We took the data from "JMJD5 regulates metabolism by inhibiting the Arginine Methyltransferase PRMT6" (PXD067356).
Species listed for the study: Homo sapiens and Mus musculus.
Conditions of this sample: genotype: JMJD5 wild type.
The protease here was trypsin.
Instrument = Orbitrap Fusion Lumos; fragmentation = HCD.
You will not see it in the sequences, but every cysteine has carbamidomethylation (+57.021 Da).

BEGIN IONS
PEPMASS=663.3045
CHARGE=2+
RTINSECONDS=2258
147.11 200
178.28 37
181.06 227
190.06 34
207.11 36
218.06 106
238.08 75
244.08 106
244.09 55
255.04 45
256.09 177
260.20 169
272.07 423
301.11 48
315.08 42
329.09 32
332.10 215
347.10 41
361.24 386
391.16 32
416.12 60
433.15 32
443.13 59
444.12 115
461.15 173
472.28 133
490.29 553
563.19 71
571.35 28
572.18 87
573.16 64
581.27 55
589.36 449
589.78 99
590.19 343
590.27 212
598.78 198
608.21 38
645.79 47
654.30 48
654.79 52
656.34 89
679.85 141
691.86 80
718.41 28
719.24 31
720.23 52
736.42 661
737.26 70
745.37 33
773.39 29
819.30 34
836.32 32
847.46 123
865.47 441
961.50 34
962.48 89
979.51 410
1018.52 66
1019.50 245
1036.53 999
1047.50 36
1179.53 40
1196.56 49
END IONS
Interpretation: (ac)-SCGNEFVETLK (firm)
Modifications: acetylation on the N-terminus
Formula: C56H88N14O21S
Explained intensity: 85%
Observed mass: 1324.594 Da
Order not fixed by the main ion series: none
Annotated peaks: 147.11 is y1, 190.06 is internal CG-CO, 218.06 is internal CG, 244.09 is internal NE, 260.20 is y2, 272.07 is b2-H2O, 301.11 is internal GNE, 329.09 is b3-H2O, 332.10 is internal CGN, 347.10 is b3, 361.24 is y3, 391.16 is internal NEF, 433.15 is a4, 443.13 is b4-H2O, 444.12 is b4-NH3, 461.15 is b4, 472.28 is y4-H2O, 490.29 is y4, 571.35 is y5-H2O, 572.18 is b5-H2O, 573.16 is b5-NH3, 589.36 is y5, 589.78 is y10-H2O 2+, 590.19 is b5, 590.27 is y10-NH3 2+, 598.78 is y10 2+, 654.30 is prec-H2O 2+, 654.79 is prec-NH3 2+, 718.41 is y6-H2O, 719.24 is b6-H2O, 720.23 is b6-NH3, 736.42 is y6, 737.26 is b6, 819.30 is b7-NH3, 836.32 is b7, 847.46 is y7-H2O, 865.47 is y7, 961.50 is y8-H2O, 962.48 is y8-NH3, 979.51 is y8, 1018.52 is y9-H2O, 1019.50 is y9-NH3, 1036.53 is y9, 1179.53 is y10-NH3, 1196.56 is y10